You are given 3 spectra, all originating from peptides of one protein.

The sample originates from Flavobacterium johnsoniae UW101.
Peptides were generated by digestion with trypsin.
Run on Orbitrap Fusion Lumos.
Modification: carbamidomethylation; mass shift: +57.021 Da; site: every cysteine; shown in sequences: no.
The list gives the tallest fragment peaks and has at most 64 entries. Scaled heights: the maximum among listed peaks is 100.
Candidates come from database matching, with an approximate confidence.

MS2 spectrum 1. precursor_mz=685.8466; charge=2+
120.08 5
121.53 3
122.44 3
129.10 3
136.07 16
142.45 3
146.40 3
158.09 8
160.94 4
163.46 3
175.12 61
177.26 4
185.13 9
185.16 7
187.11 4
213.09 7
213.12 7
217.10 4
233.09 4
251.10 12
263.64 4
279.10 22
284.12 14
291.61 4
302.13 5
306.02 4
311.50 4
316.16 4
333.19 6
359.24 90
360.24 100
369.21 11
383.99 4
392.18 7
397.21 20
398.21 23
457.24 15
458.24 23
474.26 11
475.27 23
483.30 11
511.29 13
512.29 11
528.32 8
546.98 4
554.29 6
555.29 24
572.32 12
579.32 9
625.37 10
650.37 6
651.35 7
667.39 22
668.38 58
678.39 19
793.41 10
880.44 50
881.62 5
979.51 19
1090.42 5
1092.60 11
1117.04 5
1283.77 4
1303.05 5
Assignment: YDLVSDVFVGTR [confident, 99%]
Peak labels: {"175.12": "y1", "880.44": "y8", "279.10": "b2", "979.51": "y9", "678.39": "y6", "136.07": "Y immonium", "284.12": "int(VSD-H2O)", "251.10": "a2", "1092.60": "y10", "793.41": "y7", "579.32": "y5", "158.09": "y1-NH3", "392.18": "b3", "333.19": "y3", "120.08": "F immonium", "302.13": "int(VSD)", "316.16": "y3-NH3"}

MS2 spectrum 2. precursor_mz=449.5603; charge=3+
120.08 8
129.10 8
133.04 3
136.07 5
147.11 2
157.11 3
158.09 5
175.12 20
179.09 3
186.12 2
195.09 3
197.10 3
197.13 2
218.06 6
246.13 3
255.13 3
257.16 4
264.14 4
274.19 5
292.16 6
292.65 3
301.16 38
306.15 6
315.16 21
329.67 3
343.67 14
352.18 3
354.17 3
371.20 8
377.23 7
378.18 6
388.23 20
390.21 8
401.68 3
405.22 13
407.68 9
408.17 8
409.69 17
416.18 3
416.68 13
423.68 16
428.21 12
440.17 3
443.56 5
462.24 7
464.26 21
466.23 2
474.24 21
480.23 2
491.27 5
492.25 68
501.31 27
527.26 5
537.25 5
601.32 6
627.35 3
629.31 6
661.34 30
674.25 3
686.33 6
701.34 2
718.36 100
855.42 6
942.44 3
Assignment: RTFSHGCINVR [confident, 99%]
Peak labels: {"718.36": "y6", "492.25": "b4", "661.34": "y5", "501.31": "y4", "464.26": "a4", "474.24": "b4-H2O", "315.16": "b5++", "388.23": "y3", "175.12": "y1", "423.68": "b7++", "343.67": "b6++", "405.22": "b3", "428.21": "y7++", "120.08": "F immonium", "371.20": "y3-NH3", "377.23": "a3", "855.42": "y7", "306.15": "b5-H2O++", "686.33": "b6", "629.31": "b5", "218.06": "int(GC)", "601.32": "a5", "537.25": "b9++", "158.09": "y1-NH3", "443.56": "precursor-H2O+++", "274.19": "y2", "257.16": "y2-NH3", "157.11": "y1-H2O", "942.44": "y8", "133.04": "C(cam) immonium", "195.09": "int(HG)", "701.34": "y6-NH3", "480.23": "b8++"}

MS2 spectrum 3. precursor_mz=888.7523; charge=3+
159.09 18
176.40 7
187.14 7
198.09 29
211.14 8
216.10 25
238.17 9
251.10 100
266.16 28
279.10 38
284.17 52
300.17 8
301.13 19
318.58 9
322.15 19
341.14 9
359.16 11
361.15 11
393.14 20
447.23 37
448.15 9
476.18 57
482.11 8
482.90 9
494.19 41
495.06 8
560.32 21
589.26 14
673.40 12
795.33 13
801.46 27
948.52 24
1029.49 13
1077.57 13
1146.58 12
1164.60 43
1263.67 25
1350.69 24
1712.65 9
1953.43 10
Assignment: DYNTIWYDDKSVSEFGALLYHK [confident, 99%]
Peak labels: {"251.10": "a2", "476.18": "b4-H2O", "284.17": "y2", "1164.60": "y10", "494.19": "b4", "279.10": "b2", "447.23": "y3", "198.09": "int(NT-H2O)", "266.16": "y2-H2O", "801.46": "y7", "1263.67": "y11", "216.10": "int(NT)", "1350.69": "y12", "948.52": "y8", "560.32": "y4", "393.14": "b3", "301.13": "int(YH)", "159.09": "W immonium", "589.26": "b5-H2O", "1029.49": "y17++", "1077.57": "y9", "673.40": "y5", "359.16": "int(DDK)", "300.17": "int(IW)"}

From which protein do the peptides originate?
L,D-TPase catalytic domain-containing protein (Fjoh_1328, A5FKB7).

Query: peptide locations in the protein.
DYNTIWYDDKSVSEFGALLYHK (81-102), YDLVSDVFVGTR (344-355), RTFSHGCINVR (448-458).

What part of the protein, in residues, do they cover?
In residues: 45 of 539, or 8%.